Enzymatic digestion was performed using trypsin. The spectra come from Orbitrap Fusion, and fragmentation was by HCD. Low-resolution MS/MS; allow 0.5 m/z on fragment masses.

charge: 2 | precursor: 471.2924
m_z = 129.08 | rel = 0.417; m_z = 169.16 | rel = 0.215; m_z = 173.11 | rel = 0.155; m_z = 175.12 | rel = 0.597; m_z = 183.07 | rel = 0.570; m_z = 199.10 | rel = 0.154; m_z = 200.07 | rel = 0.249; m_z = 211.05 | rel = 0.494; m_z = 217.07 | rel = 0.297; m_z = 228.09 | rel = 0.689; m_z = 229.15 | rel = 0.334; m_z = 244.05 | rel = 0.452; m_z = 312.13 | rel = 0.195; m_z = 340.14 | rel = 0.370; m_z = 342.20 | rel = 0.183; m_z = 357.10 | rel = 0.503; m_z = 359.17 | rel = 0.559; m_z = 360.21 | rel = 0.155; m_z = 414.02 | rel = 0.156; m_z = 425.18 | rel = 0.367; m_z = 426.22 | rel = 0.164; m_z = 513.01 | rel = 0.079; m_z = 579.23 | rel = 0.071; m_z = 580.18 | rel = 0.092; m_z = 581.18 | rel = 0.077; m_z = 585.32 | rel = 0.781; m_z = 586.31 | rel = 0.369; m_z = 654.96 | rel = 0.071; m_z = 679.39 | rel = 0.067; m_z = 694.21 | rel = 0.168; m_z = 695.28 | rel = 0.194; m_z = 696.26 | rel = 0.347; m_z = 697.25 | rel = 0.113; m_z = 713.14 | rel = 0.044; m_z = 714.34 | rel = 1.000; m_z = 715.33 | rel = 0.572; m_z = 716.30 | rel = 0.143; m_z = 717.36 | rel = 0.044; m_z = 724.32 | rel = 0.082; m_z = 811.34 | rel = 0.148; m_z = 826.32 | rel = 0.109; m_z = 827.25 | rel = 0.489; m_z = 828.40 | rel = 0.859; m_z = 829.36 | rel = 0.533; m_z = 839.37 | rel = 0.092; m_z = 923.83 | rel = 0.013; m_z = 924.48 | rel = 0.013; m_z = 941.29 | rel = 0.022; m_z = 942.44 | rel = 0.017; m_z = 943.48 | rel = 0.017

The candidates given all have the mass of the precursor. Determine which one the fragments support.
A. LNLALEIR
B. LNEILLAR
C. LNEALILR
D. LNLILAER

Answer: B
Matched fragment ions of the b and y series: 4 for A, 8 for B, 6 for C and 4 for D.

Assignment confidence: 0.99
Identified fragments: y1 175.12, y3 359.17, y5 585.32, y6 714.34, y7 828.40, b2 228.09, b3 357.10, b6 696.26, y3-NH3 342.20, y7-NH3 811.34, b2-NH3 211.05, b3-NH3 340.14, b6-NH3 679.39, a2 200.07, y3 isotope 360.21, y5 isotope 586.31, b6 isotope 697.25, y6 isotope 715.33, y7 isotope 829.36